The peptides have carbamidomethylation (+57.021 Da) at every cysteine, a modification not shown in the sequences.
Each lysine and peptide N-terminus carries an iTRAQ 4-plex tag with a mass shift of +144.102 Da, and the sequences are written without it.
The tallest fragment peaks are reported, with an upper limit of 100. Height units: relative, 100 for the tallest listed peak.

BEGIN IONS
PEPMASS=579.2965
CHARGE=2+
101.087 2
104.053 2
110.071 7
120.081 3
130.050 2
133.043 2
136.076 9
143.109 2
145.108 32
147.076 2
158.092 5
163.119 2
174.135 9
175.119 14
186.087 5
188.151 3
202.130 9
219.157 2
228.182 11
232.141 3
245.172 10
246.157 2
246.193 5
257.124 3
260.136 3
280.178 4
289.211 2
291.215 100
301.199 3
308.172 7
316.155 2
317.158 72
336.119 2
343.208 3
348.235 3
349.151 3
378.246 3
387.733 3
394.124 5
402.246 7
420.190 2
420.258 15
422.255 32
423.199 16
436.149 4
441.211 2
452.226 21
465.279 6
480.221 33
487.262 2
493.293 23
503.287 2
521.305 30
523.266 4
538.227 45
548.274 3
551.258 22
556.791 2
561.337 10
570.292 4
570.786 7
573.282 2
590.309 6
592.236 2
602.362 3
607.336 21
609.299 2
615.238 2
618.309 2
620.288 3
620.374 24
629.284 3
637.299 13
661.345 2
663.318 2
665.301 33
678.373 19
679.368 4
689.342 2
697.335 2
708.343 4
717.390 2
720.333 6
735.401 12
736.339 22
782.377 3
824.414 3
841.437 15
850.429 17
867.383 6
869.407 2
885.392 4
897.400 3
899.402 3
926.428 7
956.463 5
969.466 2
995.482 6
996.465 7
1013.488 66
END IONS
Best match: GDYANAMK
Estimated confidence: 99%
Could also be: none in contention
Modified residues: only the fixed ones
Error: -0.5 ppm
Cleavages seen: 7 of 7
Protein's organism: Mus musculus
Precursor neutral mass: 1156.578 Da
Order not shown by the fragments: none
Fragment assignments: imm(M) = 104.053, imm(Y) = 136.076, cleaved tag = 145.108, internal AN-CO = 158.092, a1 = 174.135, internal AN = 186.087, b1 = 202.130, internal ANA = 257.124, y1 = 291.215, b2 = 317.158, internal YAN = 349.151, internal YANA = 420.190, y2 = 422.255, a3 = 452.226, b3 = 480.221, y3 = 493.293, a4 = 523.266, b4 = 551.258, precursor-H2O²⁺ = 570.292, precursor-NH3²⁺ = 570.786, y4-NH3 = 590.309, y4 = 607.336, y5-NH3 = 661.345, b5 = 665.301, y5 = 678.373, a6 = 708.343, b6 = 736.339, y6-NH3 = 824.414, y6 = 841.437, b7 = 867.383, y7 = 956.463

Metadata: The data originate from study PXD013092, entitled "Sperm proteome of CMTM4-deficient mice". Derived from Mus musculus. The enzyme used for digestion was trypsin. MS used: Q Exactive.